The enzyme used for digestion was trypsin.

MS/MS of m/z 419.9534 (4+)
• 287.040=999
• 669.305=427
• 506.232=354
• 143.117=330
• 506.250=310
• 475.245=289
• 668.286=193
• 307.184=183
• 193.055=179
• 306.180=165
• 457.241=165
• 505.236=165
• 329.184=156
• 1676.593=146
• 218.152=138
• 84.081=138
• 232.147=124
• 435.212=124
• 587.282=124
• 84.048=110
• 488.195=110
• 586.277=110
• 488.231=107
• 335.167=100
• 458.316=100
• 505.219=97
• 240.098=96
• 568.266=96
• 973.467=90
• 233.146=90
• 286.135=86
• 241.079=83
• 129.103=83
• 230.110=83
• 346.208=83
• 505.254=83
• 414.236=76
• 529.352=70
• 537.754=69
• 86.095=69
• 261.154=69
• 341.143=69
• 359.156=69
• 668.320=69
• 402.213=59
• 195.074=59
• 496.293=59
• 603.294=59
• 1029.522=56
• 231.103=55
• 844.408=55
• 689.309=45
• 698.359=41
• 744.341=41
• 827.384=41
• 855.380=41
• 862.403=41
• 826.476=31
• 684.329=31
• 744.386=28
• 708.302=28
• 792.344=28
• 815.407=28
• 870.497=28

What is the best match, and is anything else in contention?
EQESIKEETQEQAK
ID confidence: 99%

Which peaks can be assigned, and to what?
m/z 218.152: y2
m/z 346.208: y3
m/z 475.245: y4
m/z 603.294: y5
m/z 587.282: b5
m/z 844.408: b7
m/z 973.467: b8
m/z 537.754: b9^2
m/z 129.103: y1-H2O
m/z 329.184: y3-NH3
m/z 457.241: y4-H2O
m/z 586.277: y5-NH3
m/z 815.407: y7-H2O
m/z 240.098: b2-H2O
m/z 241.079: b2-NH3
m/z 698.359: b6-NH3
m/z 827.384: b7-NH3
m/z 230.110: a2
m/z 359.156: a3
m/z 488.195: internal-EETQ
m/z 488.231: internal-KEET
m/z 84.048: imm E-H2O
m/z 84.081: imm K-NH3
m/z 86.095: imm L/I

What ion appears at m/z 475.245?
That's y4 at m/z 475.245, in other words the last 4 residues (EQAK), charge 1+.